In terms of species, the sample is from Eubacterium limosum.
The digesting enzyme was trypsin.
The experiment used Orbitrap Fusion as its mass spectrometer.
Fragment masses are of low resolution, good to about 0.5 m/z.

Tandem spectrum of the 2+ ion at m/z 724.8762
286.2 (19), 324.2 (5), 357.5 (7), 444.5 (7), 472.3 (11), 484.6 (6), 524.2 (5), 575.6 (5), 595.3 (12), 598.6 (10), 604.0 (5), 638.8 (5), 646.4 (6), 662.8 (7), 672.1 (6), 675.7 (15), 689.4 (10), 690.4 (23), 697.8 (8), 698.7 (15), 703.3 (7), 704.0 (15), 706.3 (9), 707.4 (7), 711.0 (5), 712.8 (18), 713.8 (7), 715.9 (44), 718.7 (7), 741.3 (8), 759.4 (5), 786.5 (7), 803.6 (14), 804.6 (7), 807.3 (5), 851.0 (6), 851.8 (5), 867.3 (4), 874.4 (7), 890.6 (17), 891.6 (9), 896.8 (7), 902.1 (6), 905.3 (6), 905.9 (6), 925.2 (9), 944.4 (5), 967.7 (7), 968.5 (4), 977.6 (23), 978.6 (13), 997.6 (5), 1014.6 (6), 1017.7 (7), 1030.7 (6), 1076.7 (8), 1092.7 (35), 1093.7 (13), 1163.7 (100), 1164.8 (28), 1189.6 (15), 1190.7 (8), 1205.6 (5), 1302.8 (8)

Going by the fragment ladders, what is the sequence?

The neutral mass calculated from the precursor m/z 724.8762 and charge 2+ is 1447.738 Da.

y series from the C-terminal end, starting value H2O + H+ (19.018):
y 444.5: +425.5 = residues left unassigned
y 690.4: +245.9 = perhaps D + M, or F + V, or M(+15.99) + V (order unknown)
y 803.6: +113.2 = L/I
y 890.6: +87.0 = S
y 977.6: +87.0 = S
y 1092.7: +115.1 = D
y 1163.7: +71.0 = A
The whole peptide (MH+) lies 285.0 above the last y ion, matching perhaps E + R, or V + W (order unknown)

b series (read from the N-terminus; start 1.007, a proton):
b2 286.2: +285.2 = perhaps E + R, or V + W (order unknown)
b 472.3: +186.1 = perhaps W, or A + D, or E + G, or S + V (order unknown)
b 646.4: +174.1 = maybe S + S
b 759.4: +113.0 = L/I
b 874.4: +115.0 = D
b 1189.6: +315.2 = perhaps E + W (order unknown)
b 1302.8: +113.2 = L/I
What remains between the final b ion and the whole peptide (MH+, less water)? 127.9 = K/Q

The complement of y 444.5 lies 130.9 from b 874.4: M
The complement of y 444.5 lies 184.3 from b 1189.6: perhaps A + L/I, or P + S (order unknown)

So far the sequence reads [285.2]ADSSLDM[184.3]L(K/Q), with masses in place of the unread parts. L stands for leucine or isoleucine, which have the same mass.

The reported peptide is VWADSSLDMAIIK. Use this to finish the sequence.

The gap of 285.2 is VW, calculated 285.148.
The gap of 184.3 is AI, calculated 184.121.
Whole peptide: calculated 1447.738 Da, measured 1447.738.

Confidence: 99%
Marked peaks: 286.2 is b2, 444.5 is y4, 472.3 is b4, 646.4 is b6, 675.7 is y12++, 690.4 is y6, 715.9 is p-H2O++, 759.4 is b7, 786.5 is y7-NH3, 803.6 is y7, 804.6 is y7 isotope, 874.4 is b8, 890.6 is y8, 891.6 is y8 isotope, 977.6 is y9, 978.6 is y9 isotope, 1092.7 is y10, 1093.7 is y10 isotope, 1163.7 is y11, 1164.8 is y11 isotope, 1189.6 is b11, 1190.7 is b11 isotope, 1302.8 is b12